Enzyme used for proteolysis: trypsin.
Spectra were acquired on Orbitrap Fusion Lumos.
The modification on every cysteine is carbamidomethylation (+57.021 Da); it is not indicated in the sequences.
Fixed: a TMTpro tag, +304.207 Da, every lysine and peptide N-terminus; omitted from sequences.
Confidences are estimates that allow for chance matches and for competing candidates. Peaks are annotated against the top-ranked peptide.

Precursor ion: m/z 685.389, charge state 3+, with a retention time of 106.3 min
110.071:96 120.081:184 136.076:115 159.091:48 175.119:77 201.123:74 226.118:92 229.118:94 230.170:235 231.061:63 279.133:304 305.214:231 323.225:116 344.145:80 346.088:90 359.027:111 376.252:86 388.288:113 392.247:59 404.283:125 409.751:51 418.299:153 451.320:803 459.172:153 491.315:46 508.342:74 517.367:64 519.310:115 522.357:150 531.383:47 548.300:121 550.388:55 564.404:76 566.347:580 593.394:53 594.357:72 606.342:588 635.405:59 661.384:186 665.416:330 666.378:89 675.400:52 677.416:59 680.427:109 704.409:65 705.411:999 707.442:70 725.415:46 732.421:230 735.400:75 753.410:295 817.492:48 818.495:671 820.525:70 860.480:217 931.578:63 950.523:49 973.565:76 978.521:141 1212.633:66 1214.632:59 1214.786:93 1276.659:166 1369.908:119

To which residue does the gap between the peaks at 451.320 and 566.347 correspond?
The separation is 115.027, consistent with aspartate (D) at residue mass 115.027.

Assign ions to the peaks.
{"y_1 +K": 451.320, "y_2 +D": 566.347, "y_3 +V": 665.416, "b_1 +S": 392.247, "b_2 +V": 491.315, "b_3 +D": 606.342, "b_4 +V": 705.411, "b_5 +I": 818.495, "b_6 +L": 931.578, "b_9 +DDD": 1276.659, "y_9-H2O^2": 666.378, "a_4": 677.416, "internal-LD-CO": 201.123, "internal-LD": 229.118, "internal-DD": 231.061, "internal-LDD": 344.145, "internal-DDD": 346.088, "internal-LDDD": 459.172, "intact tag": 305.214}

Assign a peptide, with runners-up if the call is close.
- SVDVILDDDLVDK, probability 0.99

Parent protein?
DNA replication licensing factor MCM3 (Mcm3, P25206), residues 216 to 228.